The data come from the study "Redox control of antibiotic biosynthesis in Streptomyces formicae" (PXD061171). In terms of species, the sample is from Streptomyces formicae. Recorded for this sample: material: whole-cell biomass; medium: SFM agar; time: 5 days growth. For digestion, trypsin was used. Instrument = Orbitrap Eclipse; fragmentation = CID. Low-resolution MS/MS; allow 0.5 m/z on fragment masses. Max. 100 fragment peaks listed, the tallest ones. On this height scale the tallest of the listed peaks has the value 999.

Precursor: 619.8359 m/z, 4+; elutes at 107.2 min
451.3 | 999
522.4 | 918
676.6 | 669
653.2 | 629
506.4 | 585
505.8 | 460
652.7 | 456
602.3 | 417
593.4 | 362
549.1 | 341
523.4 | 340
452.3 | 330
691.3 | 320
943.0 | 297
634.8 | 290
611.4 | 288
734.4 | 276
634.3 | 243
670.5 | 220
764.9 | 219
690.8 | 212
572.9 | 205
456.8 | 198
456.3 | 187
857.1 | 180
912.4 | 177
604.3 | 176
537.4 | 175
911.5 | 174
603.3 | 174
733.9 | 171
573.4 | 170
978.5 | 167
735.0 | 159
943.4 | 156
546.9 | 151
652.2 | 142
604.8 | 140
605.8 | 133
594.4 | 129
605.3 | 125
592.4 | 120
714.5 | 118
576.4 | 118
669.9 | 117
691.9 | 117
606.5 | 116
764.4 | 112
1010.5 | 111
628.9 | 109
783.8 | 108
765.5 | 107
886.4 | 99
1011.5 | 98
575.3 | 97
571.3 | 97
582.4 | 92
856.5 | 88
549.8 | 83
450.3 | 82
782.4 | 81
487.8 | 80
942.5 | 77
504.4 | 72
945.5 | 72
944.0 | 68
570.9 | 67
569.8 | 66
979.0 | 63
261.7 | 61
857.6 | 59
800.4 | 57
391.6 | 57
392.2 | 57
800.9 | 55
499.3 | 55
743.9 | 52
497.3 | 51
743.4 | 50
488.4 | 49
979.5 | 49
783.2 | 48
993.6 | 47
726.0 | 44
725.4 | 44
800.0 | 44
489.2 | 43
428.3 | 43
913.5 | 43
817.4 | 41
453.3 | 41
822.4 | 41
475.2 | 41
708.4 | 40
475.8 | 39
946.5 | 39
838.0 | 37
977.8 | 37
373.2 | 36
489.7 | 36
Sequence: (+304.21)-GGYAEEVQELFDQLAAK(+304.21), 0.98
Chemical formula: C99[13C]14H176N22[15N]4O35; Calculated mass: 2475.3143 Da; Precursor error: +0.1 ppm; Bonds covered: 11 of 16; Measured neutral mass: 2475.314 Da; Residues whose order the peaks leave open: G1-Y3, F11-L14
Fragment ions:
y1 451.3
y1 13C 452.3
y2-H2O 504.4
y2 522.4
y2 13C 523.4
y7^2 549.1
b8^2 569.8
y3-NH3 576.4
b3 582.4
y3 593.4
y3 13C 594.4
b9^2 634.3
b4 653.2
y9^2 669.9
b10^2 691.3
y10^2 733.9
b11^2 or b5-H2O 764.4
b5 782.4
b5 13C 783.2
y11^2 783.8
b6 911.5
y13^2 912.4
b14^2 942.5
b7 1010.5